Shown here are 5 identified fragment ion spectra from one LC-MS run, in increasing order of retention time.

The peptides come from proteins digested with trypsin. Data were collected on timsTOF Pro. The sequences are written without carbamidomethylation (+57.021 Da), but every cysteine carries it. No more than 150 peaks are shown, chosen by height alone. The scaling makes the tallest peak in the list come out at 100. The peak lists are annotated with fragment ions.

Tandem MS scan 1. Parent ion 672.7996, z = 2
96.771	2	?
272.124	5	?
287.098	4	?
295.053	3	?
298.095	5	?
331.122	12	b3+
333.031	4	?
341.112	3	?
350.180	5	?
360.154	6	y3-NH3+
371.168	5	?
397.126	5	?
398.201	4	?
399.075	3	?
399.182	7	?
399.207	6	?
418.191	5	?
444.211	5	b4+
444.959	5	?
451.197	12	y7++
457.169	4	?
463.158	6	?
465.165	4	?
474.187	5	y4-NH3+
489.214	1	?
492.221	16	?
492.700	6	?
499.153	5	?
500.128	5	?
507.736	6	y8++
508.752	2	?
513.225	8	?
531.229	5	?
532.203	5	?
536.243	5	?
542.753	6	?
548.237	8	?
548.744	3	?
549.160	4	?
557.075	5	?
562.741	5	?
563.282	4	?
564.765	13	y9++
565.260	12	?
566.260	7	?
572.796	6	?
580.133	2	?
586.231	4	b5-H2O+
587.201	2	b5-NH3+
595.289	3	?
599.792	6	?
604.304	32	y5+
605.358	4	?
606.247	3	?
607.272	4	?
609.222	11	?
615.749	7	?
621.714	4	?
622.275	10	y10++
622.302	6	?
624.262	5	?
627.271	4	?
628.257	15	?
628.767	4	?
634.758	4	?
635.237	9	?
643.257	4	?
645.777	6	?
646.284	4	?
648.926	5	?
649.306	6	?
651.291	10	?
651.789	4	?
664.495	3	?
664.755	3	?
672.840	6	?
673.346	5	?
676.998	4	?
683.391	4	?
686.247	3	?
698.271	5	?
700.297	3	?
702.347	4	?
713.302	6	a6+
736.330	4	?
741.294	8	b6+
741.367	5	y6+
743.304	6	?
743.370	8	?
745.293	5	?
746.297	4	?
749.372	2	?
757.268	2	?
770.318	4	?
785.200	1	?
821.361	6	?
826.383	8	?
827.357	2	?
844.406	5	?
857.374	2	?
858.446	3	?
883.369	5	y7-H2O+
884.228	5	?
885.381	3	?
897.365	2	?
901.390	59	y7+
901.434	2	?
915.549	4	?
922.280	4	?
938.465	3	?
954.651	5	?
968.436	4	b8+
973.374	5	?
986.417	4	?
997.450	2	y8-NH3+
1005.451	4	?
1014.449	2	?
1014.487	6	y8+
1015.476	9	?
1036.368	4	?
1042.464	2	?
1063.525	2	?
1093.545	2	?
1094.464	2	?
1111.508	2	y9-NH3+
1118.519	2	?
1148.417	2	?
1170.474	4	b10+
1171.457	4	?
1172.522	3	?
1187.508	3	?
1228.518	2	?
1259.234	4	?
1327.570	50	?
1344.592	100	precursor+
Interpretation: TDNLCHLNSDR, 99%
PTMs: only the fixed ones; Intensity explained: 35%; Bonds covered: 8 of 10; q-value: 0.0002

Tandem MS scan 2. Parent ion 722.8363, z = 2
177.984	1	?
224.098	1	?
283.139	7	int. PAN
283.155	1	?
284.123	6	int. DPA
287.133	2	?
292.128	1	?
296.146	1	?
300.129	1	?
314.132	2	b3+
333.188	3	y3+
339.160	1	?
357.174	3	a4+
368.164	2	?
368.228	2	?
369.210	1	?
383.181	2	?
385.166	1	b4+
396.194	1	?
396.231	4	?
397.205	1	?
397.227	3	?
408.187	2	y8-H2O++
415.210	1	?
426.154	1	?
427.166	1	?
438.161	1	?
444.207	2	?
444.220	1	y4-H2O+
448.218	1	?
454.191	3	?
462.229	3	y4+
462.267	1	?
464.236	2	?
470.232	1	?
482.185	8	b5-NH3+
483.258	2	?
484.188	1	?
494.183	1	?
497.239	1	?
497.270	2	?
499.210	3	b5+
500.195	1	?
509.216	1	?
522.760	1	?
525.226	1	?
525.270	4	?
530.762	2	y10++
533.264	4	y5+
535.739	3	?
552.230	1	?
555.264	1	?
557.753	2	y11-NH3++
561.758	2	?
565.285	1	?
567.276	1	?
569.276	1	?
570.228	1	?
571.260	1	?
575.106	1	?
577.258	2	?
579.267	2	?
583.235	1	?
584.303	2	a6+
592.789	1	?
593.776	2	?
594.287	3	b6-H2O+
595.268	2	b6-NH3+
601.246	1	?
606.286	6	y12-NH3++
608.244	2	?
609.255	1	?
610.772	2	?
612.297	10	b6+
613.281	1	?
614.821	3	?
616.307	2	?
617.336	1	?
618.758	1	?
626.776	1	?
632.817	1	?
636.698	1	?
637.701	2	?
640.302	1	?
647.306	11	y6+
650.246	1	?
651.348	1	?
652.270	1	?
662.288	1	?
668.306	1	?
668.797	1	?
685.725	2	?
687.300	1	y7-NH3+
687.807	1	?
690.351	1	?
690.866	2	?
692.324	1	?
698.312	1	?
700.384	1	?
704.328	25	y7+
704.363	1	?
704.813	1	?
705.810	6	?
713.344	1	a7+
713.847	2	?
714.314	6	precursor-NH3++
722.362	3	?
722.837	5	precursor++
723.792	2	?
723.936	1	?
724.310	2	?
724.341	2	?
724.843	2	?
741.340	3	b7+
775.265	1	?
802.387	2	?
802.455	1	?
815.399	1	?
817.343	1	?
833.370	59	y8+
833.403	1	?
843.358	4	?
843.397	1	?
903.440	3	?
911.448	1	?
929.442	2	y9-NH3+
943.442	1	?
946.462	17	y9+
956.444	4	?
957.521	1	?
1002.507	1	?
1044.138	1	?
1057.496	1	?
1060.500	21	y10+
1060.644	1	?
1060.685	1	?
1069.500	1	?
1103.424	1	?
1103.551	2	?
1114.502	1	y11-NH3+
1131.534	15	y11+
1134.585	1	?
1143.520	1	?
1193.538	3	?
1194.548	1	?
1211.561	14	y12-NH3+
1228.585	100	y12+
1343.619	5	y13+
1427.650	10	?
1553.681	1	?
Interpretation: TDPANIEGNAESAR, 99%
PTMs: none; Intensity explained: 67%; Bonds covered: 11 of 13; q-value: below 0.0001

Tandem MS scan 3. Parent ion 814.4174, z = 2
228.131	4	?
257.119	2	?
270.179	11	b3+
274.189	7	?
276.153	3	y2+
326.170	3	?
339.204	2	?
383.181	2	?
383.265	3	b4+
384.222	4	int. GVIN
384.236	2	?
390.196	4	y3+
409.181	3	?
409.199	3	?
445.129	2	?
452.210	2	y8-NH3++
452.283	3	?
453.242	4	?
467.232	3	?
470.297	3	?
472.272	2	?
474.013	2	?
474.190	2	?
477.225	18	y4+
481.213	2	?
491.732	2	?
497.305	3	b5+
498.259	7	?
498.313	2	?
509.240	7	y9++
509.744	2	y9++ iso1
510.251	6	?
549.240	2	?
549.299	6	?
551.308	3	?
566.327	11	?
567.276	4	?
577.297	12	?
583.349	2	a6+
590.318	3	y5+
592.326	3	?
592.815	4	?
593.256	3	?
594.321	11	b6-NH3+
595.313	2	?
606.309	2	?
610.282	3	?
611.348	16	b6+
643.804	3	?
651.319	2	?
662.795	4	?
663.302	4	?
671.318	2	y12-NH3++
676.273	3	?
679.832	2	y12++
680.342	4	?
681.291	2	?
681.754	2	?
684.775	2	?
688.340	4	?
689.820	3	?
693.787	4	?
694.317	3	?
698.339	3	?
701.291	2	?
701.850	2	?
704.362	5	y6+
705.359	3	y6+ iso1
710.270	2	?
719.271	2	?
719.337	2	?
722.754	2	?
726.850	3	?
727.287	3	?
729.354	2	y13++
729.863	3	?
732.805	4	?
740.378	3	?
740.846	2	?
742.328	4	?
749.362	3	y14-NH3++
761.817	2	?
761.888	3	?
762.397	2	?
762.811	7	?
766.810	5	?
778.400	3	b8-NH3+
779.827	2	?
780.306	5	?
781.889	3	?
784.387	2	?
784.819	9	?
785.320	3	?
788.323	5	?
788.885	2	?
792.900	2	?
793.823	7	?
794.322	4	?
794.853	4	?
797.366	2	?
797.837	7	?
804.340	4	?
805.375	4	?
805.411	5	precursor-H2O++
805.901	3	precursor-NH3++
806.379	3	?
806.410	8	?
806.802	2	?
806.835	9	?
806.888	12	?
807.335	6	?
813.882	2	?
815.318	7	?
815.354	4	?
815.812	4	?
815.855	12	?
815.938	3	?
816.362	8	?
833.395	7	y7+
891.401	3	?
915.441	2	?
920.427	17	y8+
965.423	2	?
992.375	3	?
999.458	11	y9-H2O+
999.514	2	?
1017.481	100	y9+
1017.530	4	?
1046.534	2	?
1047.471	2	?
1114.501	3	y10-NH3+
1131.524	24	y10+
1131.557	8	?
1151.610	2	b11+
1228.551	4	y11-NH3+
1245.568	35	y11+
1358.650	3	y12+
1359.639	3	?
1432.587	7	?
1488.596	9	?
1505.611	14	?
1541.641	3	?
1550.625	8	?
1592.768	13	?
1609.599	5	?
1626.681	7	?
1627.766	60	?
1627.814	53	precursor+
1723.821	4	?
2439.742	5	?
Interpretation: LGVINNPSENLSNEK, 99%
PTMs: none; Intensity explained: 42%; Bonds covered: 12 of 14; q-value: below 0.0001

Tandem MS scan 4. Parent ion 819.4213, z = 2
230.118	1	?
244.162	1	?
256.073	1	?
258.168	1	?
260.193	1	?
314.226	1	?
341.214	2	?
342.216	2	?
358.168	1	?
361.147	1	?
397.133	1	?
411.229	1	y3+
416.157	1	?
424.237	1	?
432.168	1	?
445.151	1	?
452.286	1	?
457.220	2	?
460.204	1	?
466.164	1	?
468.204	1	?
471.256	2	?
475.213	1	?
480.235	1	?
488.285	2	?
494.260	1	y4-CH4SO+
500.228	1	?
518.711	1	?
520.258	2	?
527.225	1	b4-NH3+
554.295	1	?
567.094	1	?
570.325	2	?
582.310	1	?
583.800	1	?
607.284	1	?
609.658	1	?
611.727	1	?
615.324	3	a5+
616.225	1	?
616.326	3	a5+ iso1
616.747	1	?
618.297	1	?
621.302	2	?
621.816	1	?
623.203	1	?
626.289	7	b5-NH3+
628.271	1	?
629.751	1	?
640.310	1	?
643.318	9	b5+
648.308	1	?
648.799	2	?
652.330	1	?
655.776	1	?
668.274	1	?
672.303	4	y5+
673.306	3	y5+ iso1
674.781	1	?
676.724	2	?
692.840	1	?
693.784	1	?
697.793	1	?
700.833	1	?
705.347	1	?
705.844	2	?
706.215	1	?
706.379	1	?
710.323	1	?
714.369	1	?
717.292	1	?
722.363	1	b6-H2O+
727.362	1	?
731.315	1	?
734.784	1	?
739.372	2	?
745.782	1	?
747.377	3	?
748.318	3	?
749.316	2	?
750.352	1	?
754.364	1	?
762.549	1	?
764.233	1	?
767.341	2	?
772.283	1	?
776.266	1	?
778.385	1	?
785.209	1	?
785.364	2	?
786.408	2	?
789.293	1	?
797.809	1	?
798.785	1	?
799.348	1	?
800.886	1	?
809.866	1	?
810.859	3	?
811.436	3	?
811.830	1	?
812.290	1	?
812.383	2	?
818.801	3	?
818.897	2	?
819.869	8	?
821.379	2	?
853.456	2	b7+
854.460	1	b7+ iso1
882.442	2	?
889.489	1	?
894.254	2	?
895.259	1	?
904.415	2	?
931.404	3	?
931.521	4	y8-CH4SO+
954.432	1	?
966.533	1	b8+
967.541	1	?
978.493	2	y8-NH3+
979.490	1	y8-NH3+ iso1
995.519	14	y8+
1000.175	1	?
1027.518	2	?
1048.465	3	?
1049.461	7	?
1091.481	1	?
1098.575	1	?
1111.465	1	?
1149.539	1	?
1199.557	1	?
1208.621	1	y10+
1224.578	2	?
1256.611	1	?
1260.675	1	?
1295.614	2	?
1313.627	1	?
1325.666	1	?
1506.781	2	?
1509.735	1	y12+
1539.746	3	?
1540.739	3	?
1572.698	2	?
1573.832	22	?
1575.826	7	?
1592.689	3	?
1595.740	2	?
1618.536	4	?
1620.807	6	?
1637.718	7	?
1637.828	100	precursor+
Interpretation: KWDNVPILNM[+15.9949]YTK, 90%
PTMs: oxidation on M10; Intensity explained: 41%; Bonds covered: 6 of 12; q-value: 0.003
Apparently also in the isolation window: NLLFVGSGVSGGEDGAR, 2+, precursor 817.91. Ions: b4+ 488.285, y8+ 748.318, y10+ 904.415, y12+ 1048.465

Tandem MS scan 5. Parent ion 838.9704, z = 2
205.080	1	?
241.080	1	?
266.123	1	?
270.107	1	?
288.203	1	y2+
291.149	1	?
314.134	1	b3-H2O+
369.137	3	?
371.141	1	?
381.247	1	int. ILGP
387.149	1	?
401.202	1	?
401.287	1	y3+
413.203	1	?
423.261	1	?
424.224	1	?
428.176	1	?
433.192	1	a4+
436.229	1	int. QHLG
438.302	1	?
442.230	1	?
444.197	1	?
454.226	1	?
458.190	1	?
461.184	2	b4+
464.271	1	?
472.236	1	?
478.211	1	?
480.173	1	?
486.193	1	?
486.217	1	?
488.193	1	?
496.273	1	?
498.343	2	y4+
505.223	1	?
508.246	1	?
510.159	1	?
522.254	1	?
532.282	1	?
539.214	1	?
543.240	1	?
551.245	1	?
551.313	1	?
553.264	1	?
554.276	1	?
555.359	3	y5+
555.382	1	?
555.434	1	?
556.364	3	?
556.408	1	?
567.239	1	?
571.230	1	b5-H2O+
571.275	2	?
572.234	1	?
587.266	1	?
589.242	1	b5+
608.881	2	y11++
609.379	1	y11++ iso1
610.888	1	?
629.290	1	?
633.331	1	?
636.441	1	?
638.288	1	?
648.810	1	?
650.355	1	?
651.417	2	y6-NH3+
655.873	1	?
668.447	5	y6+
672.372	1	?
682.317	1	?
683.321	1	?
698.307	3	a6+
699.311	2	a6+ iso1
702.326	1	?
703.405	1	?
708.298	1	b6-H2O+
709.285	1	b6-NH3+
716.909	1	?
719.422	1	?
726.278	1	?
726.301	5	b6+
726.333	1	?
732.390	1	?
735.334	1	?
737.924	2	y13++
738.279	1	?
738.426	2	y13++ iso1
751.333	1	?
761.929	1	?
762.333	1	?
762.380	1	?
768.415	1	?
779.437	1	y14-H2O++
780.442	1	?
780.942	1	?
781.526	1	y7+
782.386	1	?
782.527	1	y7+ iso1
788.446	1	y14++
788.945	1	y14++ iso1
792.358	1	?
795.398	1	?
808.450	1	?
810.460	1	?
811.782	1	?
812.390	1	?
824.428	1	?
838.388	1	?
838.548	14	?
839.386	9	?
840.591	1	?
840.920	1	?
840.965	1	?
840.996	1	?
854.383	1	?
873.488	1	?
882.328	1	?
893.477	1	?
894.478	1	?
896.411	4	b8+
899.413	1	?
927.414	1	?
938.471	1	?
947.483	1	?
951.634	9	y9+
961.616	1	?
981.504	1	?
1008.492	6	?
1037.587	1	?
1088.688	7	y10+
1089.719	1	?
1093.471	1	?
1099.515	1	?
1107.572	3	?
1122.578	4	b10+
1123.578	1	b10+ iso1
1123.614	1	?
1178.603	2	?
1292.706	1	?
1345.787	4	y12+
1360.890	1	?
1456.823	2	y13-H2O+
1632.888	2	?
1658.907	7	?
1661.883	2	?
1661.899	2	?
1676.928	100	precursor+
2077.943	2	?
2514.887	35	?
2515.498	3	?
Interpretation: TTEEQHLGILGPIIR, 99%
PTMs: none; Intensity explained: 52%; Bonds covered: 12 of 14; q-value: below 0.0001
Apparently also in the isolation window: EADALAVDGGEVYIAGK, 2+, precursor 839.42. Ions: b4+ 387.149, b6+ 571.275, y9+ 893.477, b10+ 899.413, y10+ 1008.492, y11+ 1107.572, y12+ 1178.603